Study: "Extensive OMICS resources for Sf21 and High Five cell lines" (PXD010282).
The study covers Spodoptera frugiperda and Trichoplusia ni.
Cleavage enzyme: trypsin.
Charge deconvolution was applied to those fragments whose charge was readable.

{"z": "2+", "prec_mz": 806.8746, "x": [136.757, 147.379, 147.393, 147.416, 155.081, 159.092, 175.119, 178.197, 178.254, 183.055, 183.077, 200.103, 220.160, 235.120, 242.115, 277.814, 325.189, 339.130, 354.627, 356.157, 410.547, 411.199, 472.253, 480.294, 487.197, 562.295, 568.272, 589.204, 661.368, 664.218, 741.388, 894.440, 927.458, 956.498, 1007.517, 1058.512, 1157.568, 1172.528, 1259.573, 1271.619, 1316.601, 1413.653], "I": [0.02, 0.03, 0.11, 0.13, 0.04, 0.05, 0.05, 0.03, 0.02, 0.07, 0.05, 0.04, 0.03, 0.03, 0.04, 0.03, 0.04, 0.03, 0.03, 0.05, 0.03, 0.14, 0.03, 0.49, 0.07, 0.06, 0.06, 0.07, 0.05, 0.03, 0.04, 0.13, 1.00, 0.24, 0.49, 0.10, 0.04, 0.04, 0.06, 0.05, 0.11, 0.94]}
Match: AQPGSNMPYVEYTR (99%)
Modifications: none; Theoretical neutral mass: 1611.7351 Da; Intensity explained: 51%; Cleavages seen: 8 of 13; Protein match: Uncharacterized protein LOC113502290 isoform X1 (LOC113502290, A0A7E5WHH4); Protein positions: 1673-1686; Taxon: Trichoplusia ni; Stretches of unproven order: A1-Q2, P8-V10, E11-T13
Explained peaks: [(927.458, "y7"), (1413.653, "y12"), (1316.601, "y11"), (1058.512, "y8"), (487.197, "int(PGSNM)"), (568.272, "y4"), (1259.573, "y10"), (356.157, "int(PGSN)"), (183.077, "b2-NH3"), (175.119, "y1"), (1172.528, "y9"), (155.081, "int(PG)"), (200.103, "b2"), (242.115, "int(PGS)")]